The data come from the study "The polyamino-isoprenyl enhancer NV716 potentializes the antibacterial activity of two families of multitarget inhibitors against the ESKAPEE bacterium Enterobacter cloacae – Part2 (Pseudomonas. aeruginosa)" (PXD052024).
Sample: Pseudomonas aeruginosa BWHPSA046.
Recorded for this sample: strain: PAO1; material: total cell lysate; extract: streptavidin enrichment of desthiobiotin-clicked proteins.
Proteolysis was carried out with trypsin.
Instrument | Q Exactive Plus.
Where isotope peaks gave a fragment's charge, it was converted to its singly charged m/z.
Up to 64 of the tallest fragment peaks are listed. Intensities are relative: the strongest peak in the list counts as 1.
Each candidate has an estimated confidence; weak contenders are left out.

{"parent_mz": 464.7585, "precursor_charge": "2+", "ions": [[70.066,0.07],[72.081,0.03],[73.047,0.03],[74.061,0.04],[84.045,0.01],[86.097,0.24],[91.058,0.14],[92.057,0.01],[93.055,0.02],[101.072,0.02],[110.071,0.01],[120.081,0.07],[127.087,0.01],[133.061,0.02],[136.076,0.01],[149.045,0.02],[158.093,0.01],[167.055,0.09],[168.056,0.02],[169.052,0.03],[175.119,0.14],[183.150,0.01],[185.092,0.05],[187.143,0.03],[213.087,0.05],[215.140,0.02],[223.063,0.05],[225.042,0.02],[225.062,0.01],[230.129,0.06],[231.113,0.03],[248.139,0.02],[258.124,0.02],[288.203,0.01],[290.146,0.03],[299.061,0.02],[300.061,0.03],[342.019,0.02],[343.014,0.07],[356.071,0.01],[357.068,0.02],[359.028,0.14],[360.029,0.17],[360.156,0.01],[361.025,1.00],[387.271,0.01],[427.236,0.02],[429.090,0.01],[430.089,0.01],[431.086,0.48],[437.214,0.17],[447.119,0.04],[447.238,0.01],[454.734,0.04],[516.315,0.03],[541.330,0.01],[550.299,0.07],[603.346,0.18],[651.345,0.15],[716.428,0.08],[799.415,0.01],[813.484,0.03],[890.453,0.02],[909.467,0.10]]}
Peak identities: [(70.07, "immonium P"), (72.08, "immonium V"), (84.05, "immonium E-18"), (86.10, "immonium L/I"), (158.09, "y1-17"), (175.12, "y1"), (185.09, "a2"), (213.09, "b2"), (288.20, "y2"), (387.27, "y3"), (516.32, "y4"), (603.35, "y5"), (716.43, "y6"), (813.48, "y7")]
Top candidate: DPLSEVIR (prob. 99%)
PTMs: none
Calculated mass: 927.5025 Da
Matched intensity: 21%
Bond coverage: 7 of 7
Neutral mass: 927.502 Da
Order taken from the database: none